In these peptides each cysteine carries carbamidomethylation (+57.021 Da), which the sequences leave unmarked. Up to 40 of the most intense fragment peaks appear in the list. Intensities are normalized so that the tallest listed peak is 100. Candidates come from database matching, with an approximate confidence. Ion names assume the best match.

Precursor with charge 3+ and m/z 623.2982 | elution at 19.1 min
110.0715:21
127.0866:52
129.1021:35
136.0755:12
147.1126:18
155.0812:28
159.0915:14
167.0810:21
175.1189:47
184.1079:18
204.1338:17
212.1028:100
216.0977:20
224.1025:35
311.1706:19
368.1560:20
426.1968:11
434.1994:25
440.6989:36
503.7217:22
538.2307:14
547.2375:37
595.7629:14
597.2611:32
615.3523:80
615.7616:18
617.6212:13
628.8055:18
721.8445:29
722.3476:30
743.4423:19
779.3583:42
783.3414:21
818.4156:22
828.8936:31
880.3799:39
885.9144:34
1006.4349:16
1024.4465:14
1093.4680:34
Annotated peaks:
- y1 +R, 175.1189
- y6, 743.4423
- y10^2+, 628.8055
- y11^2+ +W, 721.8445
- y12^2+ +D, 779.3583
- y13^2+ +V, 828.8936
- y14^2+ +N, 885.9144
- b2 +PN, 212.1028
- b3 +V, 311.1706
- b4 +D, 426.1968
- a2, 184.1079
- parent-NH3^3+, 617.6212
- immonium H, 110.0715
- immonium W, 159.0915
- y11^2+ M+1, 722.3476
Top candidate: PNVDWCESHKPETIR (0.99)
Mods: only the fixed ones
Elemental formula: C80H122N24O26S
Calculated mass: 1866.8683 Da
Error: +2.4 ppm
Intensity explained: 39%
Stretches of unproven order: C6-H9, K10-I14

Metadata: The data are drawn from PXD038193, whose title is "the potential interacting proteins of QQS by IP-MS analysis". Sample: Arabidopsis thaliana. Sample conditions: material: anthers; time: flower stage 12-15; genotype: QQS overexpression (35S:QQS-Flag); extract: anti-FLAG immunoprecipitation. Enzyme used for proteolysis: trypsin. The mass spectrometer used was LTQ, with HCD as the fragmentation method.